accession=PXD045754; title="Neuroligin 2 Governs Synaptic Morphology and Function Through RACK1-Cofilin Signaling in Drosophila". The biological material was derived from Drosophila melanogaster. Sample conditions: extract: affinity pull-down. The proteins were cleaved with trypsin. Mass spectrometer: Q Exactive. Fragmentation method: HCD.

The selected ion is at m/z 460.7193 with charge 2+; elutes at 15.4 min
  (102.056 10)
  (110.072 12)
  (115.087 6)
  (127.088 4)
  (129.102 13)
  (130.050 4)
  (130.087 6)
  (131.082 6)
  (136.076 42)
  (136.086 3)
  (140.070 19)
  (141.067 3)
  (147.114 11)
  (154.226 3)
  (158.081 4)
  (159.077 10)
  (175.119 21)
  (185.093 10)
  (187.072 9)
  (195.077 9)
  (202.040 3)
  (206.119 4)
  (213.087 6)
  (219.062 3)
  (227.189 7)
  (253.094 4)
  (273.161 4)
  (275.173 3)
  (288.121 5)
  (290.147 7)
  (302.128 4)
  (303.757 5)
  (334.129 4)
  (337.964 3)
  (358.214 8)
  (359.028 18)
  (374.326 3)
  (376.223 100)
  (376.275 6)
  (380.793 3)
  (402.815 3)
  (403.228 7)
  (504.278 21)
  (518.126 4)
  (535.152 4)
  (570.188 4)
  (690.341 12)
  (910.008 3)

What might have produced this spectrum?
ETGETLDR (0.99)

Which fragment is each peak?
| m/z | ion |
|---|---|
| 175.119 | y1 |
| 504.278 | y4 |
| 690.341 | y6 |
| 102.056 | a1 |
| 290.147 | y2 |
| 403.228 | y3 |
| 213.087 | b2-H2O |
| 288.121 | b3 |

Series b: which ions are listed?
b3.